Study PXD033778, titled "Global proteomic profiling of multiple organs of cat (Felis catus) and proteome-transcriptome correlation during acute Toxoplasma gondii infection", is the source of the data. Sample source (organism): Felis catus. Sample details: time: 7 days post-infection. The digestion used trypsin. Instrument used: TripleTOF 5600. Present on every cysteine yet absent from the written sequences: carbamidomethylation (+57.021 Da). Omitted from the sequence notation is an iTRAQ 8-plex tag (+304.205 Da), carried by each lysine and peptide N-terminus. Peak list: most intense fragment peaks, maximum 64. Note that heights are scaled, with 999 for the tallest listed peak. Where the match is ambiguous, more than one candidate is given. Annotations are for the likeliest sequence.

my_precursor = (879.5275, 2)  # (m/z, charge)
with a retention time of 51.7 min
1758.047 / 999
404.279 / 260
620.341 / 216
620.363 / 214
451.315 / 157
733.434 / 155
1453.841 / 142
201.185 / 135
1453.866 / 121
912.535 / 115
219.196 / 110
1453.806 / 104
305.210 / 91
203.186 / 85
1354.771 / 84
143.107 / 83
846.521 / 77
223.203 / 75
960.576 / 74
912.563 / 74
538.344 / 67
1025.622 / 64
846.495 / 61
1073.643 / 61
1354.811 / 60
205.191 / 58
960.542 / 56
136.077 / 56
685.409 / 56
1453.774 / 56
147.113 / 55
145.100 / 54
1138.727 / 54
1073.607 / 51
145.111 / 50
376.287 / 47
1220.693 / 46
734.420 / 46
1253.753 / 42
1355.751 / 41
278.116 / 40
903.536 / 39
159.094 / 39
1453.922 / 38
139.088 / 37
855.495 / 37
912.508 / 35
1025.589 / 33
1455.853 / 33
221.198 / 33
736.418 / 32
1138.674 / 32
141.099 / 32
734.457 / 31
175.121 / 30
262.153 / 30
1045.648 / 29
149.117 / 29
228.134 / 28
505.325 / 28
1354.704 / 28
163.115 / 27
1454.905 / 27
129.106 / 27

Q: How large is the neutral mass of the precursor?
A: Take the m/z, subtract 1.00728, multiply what remains by 2, and you get 1757.040 Da.

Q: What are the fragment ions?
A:
y1 +K	451.315
y2 +S	538.344
y3 +F	685.409
y6 +GGL	912.535
y7 +L	1025.622
y8 +L	1138.727
y9 +D	1253.753
y10 +T	1354.771
b1 +V	404.279
b2 +T	505.325
b3 +D	620.363
b4 +L	733.434
b5 +L	846.521
b6 +G	903.536
b7 +G	960.576
b8 +L	1073.643
b9 +F	1220.693
a1	376.287
a8	1045.648
prec	1758.047
LGG internal	228.134
whole tag	305.210

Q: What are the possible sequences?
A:
  VTDLLGGLFSK	0.99